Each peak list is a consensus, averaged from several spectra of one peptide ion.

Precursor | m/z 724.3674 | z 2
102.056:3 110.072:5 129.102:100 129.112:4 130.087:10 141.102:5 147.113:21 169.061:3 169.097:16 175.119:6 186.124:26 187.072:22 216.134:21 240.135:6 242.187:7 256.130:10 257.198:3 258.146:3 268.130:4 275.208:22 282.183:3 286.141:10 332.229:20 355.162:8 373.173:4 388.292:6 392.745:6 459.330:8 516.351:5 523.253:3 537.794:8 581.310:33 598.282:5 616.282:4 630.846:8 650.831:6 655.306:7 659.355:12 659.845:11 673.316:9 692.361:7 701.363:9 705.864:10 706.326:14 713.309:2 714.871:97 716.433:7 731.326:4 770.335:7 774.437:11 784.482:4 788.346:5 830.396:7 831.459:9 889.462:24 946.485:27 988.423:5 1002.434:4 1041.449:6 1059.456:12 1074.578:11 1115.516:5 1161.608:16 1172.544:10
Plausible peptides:
* EGVSK(cm)DDAEALKK 99%
Monoisotopic mass: 1446.7202 Da
Stretches of unproven order: D7-E9
Fragment assignments: 129.102 [y(1)-H2O]; 889.462 [y(8)]; 275.208 [y(2)]; 187.072 [b(2)]; 147.113 [y(1)]; 659.845 [y(12)(2+)]; 774.437 [y(7)]; 286.141 [b(3)]; 130.087 [y(1)-NH3]; 355.162 [b(4)-H2O]; 459.330 [y(4)]; 388.292 [y(3)]; 268.130 [b(3)-H2O]; 373.173 [b(4)]; 169.061 [b(2)-H2O]; 257.198 [y(2)-H2O]; 102.056 [a(1)]; 258.146 [a(3)]

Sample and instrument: The sample was taken from Escherichia coli. Fragmentation method: HCD.